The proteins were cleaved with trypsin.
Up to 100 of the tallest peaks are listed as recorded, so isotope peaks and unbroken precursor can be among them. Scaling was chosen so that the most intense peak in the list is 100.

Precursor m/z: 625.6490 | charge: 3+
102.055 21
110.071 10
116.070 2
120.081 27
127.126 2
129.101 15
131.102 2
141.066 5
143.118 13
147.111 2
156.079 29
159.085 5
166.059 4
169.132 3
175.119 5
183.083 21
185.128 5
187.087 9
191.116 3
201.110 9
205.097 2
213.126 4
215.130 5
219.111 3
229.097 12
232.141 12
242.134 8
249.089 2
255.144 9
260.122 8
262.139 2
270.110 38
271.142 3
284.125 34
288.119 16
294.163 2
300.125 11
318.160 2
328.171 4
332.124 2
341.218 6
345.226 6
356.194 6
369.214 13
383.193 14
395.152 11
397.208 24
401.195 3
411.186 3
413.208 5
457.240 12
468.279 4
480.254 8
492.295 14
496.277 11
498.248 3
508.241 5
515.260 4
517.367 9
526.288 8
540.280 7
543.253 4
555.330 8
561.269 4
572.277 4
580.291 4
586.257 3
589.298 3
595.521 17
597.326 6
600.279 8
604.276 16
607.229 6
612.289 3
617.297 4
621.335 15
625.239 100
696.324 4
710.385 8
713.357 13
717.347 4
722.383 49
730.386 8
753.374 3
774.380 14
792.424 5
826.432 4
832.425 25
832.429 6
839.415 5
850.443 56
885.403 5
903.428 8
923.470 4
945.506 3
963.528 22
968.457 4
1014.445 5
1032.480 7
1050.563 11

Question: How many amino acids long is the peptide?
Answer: Residue count: 17.

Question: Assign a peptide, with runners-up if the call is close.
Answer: IINNAFGIEEGLM(ox)TTVH (0.99)

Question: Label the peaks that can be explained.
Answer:
m/z 156.079: y1
m/z 255.144: y2
m/z 356.194: y3
m/z 457.240: y4
m/z 604.276: y5
m/z 717.347: y6
m/z 774.380: y7
m/z 903.428: y8
m/z 1032.480: y9
m/z 341.218: b3
m/z 526.288: b5
m/z 730.386: b7
m/z 540.280: y5-CH4SO
m/z 586.257: y5-H2O
m/z 710.385: y7-CH4SO
m/z 885.403: y8-H2O
m/z 1014.445: y9-H2O
m/z 713.357: b7-NH3
m/z 826.432: b8-NH3
m/z 102.055: imm E
m/z 110.071: imm H
m/z 120.081: imm F

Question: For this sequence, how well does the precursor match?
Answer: m/z calculated: 625.6487. Resulting error: +0.4 ppm.

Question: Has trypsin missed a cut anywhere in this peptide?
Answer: Missed cleavages: none.

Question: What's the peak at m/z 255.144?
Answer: m/z 255.144 is y2: the last 2 residues (VH), charge 1+.